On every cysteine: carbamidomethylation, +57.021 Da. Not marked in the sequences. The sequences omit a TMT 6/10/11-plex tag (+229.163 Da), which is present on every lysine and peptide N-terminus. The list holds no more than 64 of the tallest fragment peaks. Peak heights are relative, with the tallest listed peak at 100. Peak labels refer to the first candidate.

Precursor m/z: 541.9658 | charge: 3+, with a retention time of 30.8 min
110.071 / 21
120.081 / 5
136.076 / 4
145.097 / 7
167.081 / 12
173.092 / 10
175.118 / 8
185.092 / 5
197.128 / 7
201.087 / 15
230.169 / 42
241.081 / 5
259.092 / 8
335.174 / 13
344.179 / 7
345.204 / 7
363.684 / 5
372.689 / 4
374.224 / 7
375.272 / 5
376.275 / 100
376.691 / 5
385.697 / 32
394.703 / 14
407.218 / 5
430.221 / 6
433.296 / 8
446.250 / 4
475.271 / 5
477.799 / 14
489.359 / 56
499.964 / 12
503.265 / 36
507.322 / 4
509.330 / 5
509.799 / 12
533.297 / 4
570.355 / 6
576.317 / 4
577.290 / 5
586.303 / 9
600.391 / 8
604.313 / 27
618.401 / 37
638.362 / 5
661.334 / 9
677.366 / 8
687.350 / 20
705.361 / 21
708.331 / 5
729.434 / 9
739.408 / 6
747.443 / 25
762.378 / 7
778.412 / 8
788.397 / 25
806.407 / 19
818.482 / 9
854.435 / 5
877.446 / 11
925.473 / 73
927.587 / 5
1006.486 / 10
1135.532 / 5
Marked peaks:
376.275 → y1
489.359 → y2
230.169 → intact tag
618.401 → y3
503.265 → b3
604.313 → b4
747.443 → y4
788.397 → b6-18
705.361 → b5
687.350 → b5-18
806.407 → b6
201.087 → int(AE)
877.446 → b7
173.092 → int(TA)
1006.486 → b8
729.434 → y4-18
818.482 → y5
586.303 → b4-18
778.412 → a6
600.391 → y3-18
259.092 → int(EE)
677.366 → a5
374.224 → b2
145.097 → int(TA-28)
475.271 → a3
1135.532 → b9
241.081 → int(EE-18)
576.317 → a4
Shortlist:
- SGETTTAEEIK - 99%
Modified residues: only the fixed ones | Calculated monoisotopic mass: 1622.8769 Da | Share of listed intensity explained: 61% | Bond coverage: 9 of 10 | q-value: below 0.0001 | From protein: Medium-chain acyl-CoA ligase ACSF2, mitochondrial (Acsf2, Q8VCW8) | Taxon: Mus musculus | Precursor neutral mass: 1622.876 Da | Stretches of unproven order: S1-G2

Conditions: The sample is from Mus musculus. Sample details: strain: C57BL/6N; sex: male and female mixed in TMT set. Enzymatic digestion was performed using trypsin. For these measurements the instrument was Orbitrap Exploris 240 and fragmentation was done by HCD.